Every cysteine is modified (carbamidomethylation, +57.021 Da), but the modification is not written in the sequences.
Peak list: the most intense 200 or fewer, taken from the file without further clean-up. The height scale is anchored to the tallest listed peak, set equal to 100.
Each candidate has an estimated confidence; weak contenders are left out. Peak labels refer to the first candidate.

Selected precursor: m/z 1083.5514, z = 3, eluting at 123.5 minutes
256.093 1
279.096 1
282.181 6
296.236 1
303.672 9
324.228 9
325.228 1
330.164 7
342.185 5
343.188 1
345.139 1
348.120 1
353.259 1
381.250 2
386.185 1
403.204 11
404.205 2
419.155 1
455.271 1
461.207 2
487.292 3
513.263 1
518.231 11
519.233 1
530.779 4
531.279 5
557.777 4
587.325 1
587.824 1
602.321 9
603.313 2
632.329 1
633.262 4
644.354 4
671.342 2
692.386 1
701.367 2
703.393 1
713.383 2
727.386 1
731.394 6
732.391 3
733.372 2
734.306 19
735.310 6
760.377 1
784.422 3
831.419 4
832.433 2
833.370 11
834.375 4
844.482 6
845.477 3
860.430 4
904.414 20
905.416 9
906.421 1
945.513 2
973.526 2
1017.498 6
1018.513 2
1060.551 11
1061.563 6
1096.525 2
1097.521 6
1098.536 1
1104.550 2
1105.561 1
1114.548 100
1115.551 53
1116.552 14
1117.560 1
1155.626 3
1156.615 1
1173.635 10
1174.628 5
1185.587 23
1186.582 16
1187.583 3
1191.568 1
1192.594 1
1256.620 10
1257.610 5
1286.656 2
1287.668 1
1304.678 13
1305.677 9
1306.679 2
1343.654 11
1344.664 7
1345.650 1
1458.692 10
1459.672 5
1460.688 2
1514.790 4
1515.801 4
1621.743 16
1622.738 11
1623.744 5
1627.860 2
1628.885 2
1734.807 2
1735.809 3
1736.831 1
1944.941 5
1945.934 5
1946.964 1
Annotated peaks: 1114.548 y10, 1115.551 y10+i, 1185.587 y11, 904.414 y8, 734.306 y6, 1621.743 y15, 1186.582 y11+i, 1116.552 y10+2i, 1304.678 b12, 833.370 y7, 403.204 y3, 518.231 y4, 1343.654 y13, 1622.738 y15+i, 1060.551 b10, 1458.692 y14, 1173.635 b11, 1256.620 y12, 1305.677 b12+i, 905.416 y8+i, 602.321 int PLIYD, 324.228 int PLI, 1344.664 y13+i, 330.164 int ITD, 844.482 b8, 1061.563 b10+i, 1017.498 y9, 282.181 int API, 731.394 b7, 735.310 y6+i, 1097.521 y10-NH3, 342.185 int IMP, 1623.744 y15+2i, 1174.628 b11+i, 531.279 b5, 1944.941 y18, 1945.934 y18+i, 834.375 y7+i, 633.262 y5, 530.779 b10(2+), 557.777 y10(2+), 732.391 b7+i, 487.292 int PLIY, 1187.583 y11+2i, 1155.626 b11-H2O, 404.205 y3+i, 713.383 b7-H2O, 461.207 int TDIM, 701.367 b13(2+), 945.513 b9, 1306.679 b12+2i, 1096.525 y10-H2O, 381.250 int PIAV, 1734.807 y16, 1286.656 b12-H2O, 1287.668 b12-H2O+i, 519.233 y4+i, 1117.560 y10+3i, 632.329 b6, 1156.615 b11-NH3, 587.325 b11(2+), 513.263 b5-H2O, 345.139 int DSAA, 906.421 y8+2i, 343.188 int IMP+i, 455.271 int IMPL, 703.393 a7, 279.096 int YD, 587.824 b11(2+)+i
Proposed sequence: TVSKDTVITDIMPLIYDSAAPIAVTDDNNR
Est. probability: 0.99
Modifications: none
Elemental formula: C140H230N36O50S
Explained intensity: 86%
Protein match: Quaternary amine transport ATP-binding protein (IGS65_002935, A0AAX1K3U8)
Protein positions: 345-374
Organism: Streptococcus mutans
Order taken from the database: T1-D5, N28-R30

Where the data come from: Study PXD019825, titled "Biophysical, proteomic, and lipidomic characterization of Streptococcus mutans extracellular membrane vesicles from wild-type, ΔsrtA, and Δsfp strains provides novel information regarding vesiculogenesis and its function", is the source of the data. Species of origin: Streptococcus mutans serotype C. Sample conditions: material: cytoplasmic membrane; medium: Terleckyj defined medium; genotype: wild type. Proteins were proteolysed with trypsin. The mass spectrometer was Q Exactive HF.